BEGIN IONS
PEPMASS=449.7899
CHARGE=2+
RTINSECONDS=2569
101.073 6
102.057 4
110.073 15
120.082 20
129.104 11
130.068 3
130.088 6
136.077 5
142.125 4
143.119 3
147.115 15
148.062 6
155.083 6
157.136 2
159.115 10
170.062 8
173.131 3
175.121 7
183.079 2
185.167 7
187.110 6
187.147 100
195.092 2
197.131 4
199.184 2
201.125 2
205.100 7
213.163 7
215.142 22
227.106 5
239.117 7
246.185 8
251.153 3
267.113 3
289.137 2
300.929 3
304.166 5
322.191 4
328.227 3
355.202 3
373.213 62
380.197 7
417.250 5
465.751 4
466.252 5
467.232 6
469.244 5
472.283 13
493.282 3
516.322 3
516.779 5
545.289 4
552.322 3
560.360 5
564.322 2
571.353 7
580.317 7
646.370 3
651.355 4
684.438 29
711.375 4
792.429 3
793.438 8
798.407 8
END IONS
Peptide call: TILVVPEK
Match probability: 99%
Modified residues: none
Chemical formula: C42H75N9O12
Theoretical neutral mass: 897.5535 Da
Precursor mass error: +13.0 ppm
Explained intensity: 55%
Explained peaks: 147.115 is y1 | 373.213 is y3 | 472.283 is y4 | 571.353 is y5 | 684.438 is y6 | 215.142 is b2 | 328.227 is b3 | 129.104 is y1-H2O | 130.088 is y1-NH3 | 355.202 is y3-H2O | 197.131 is b2-H2O | 187.147 is a2 | 185.167 is int. LV-CO | 213.163 is int. LV | 227.106 is int. PE | 102.057 is imm E

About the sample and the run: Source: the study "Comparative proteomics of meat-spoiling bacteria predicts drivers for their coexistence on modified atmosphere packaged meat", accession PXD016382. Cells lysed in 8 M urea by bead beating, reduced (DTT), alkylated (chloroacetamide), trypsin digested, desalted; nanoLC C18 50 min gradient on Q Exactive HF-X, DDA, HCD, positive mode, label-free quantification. Sample details: material: bacterial cells; medium: meat simulation medium; time: exponential growth phase. Enzyme: trypsin. How were the spectra acquired? On Q Exactive HF-X, using HCD.